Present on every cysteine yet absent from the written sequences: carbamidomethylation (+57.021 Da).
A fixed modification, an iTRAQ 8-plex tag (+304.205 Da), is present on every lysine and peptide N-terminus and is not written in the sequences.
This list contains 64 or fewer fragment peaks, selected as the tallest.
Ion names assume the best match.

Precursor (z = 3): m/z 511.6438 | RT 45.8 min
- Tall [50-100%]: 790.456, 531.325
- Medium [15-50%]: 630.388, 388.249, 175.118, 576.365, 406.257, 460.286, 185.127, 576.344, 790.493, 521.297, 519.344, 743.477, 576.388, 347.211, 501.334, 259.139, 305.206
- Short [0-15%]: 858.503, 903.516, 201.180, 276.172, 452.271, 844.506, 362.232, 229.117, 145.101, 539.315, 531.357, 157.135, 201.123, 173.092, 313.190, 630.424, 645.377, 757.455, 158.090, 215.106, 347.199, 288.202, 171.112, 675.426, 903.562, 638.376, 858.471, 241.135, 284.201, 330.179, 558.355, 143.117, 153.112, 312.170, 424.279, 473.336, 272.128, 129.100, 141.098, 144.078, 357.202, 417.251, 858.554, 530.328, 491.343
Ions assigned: y1 (175.118) | y3 (347.199) | y4 (460.286) | y5 (531.325) | y6 (630.388) | y7 (743.477) | y8 (858.503) | b1 (406.257) | b2 (519.344) | b3 (576.365) | b4 (675.426) | b5 (790.456) | y1-NH3 (158.090) | y2-NH3 (259.139) | y3-NH3 (330.179) | b2-H2O (501.334) | b3-H2O (558.355) | a2 (491.343) | internal LG-CO (143.117) | internal AL-CO (157.135) | internal LG (171.112) | internal AT (173.092) | internal AL (185.127) | internal DL-CO (201.123) | internal DL (229.117)
Proposed peptide: TLGVDLVALATR (0.99)
Modifications: only the fixed ones
Error: -9.4 ppm
Intensity explained: 56%
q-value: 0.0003
Protein: Dihydroorotase (CAD, A0ABI7X9Q7)
Residues: 1229-1240
Observed mass: 1531.910 Da
Order taken from the database: A10-T11

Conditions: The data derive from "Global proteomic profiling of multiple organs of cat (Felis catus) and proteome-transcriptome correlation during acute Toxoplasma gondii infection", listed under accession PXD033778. Sample species: Felis catus. Experimental condition: time: 7 days post-infection. Digested with trypsin. Acquired on TripleTOF 5600.